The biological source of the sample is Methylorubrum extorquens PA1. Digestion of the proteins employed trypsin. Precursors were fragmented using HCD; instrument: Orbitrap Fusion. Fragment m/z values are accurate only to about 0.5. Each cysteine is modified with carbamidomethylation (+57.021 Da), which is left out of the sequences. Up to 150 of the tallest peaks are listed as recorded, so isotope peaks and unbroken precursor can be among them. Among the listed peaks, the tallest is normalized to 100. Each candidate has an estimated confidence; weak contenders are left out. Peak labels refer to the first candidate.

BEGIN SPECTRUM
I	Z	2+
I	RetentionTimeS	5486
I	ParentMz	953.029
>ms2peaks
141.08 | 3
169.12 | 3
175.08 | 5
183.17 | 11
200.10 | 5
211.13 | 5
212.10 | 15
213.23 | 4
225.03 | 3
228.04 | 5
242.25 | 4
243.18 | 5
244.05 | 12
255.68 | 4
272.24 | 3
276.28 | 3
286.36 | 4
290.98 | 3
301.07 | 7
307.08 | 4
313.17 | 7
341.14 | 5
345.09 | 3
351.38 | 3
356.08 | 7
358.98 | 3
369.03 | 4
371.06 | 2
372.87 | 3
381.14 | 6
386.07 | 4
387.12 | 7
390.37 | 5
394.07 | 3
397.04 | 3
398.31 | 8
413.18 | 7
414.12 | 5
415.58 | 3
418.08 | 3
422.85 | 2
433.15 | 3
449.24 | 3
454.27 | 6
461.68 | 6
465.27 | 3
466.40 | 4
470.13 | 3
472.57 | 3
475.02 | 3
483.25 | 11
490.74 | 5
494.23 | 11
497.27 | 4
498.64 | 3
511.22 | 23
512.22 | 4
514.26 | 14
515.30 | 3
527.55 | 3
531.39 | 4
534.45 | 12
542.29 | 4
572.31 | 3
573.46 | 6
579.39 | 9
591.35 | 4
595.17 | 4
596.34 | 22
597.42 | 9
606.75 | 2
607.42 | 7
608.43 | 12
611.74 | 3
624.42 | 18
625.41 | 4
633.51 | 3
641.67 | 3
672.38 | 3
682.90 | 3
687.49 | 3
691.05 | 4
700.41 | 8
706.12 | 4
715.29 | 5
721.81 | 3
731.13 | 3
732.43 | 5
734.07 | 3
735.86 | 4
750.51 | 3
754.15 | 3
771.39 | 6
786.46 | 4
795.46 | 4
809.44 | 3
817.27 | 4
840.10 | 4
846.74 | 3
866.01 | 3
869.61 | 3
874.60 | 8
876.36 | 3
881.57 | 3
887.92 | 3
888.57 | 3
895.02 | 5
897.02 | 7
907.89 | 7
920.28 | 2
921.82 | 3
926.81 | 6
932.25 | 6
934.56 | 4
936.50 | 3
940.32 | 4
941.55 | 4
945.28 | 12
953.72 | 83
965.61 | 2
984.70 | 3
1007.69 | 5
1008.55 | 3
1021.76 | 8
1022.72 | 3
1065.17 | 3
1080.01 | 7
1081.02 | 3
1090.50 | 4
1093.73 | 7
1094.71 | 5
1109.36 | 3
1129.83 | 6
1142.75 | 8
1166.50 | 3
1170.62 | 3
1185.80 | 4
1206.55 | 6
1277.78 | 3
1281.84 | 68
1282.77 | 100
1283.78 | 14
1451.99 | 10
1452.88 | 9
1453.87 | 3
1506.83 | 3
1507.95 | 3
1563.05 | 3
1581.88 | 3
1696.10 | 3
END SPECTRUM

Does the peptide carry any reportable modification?
The answer is no.

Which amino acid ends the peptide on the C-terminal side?
Arginine, R.

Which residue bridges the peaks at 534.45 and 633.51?
Subtraction gives 99.06, which matches the residue mass of valine (V) (99.07).

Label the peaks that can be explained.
{"534.45": "y4", "633.51": "y5", "1021.76": "y9", "1281.84": "y11", "1451.99": "y13", "454.27": "b4", "511.22": "b5", "624.42": "b6", "1563.05": "y14-H2O", "494.23": "b5-NH3", "607.42": "b6-NH3", "183.17": "a2", "483.25": "a5", "596.34": "a6", "512.22": "b5 13C", "625.41": "b6 13C", "1022.72": "y9 13C", "1452.88": "y13 13C"}

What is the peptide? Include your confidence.
LPNEGLPYTSTVVFLVR
Certainty: 98%
Lower-ranked matches: none close

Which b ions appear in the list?
b4, b5 and b6.